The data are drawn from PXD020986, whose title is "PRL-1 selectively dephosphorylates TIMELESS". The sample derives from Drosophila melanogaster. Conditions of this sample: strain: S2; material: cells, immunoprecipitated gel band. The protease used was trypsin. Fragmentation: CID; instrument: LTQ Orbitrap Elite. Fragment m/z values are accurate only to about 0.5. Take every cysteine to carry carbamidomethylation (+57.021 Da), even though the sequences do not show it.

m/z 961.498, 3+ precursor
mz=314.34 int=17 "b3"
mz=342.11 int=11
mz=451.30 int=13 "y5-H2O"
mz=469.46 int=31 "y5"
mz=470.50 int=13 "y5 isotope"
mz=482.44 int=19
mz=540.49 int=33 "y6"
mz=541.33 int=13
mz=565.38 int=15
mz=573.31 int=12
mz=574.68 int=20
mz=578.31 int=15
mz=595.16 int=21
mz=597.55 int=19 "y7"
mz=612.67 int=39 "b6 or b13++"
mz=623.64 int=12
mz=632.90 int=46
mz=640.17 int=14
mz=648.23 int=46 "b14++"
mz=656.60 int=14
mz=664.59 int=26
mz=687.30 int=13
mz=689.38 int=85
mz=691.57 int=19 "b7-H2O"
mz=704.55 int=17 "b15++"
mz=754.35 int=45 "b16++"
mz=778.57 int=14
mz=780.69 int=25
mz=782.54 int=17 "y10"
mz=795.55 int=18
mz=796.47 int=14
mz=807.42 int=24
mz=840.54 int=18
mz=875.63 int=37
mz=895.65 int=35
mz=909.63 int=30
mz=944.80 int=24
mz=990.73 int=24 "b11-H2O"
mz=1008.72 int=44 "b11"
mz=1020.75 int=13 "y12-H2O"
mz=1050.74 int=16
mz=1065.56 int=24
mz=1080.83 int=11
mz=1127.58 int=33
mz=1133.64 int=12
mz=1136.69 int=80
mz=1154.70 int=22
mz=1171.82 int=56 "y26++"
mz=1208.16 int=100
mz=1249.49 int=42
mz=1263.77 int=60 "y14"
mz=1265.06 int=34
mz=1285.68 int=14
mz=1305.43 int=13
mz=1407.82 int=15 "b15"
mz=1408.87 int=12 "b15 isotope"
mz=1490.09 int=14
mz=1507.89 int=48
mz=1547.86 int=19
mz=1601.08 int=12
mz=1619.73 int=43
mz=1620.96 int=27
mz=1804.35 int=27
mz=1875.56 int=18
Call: QGQQVAPGGGQNTAIVLPQQQGAGGAPGAPK
Confidence: 90%
Intensity explained: 31%
Bond coverage: 11 of 30
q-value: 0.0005
Protein: histone acetyltransferase (nej, M9MS40)
Position in protein: 669-699
Organism: Drosophila melanogaster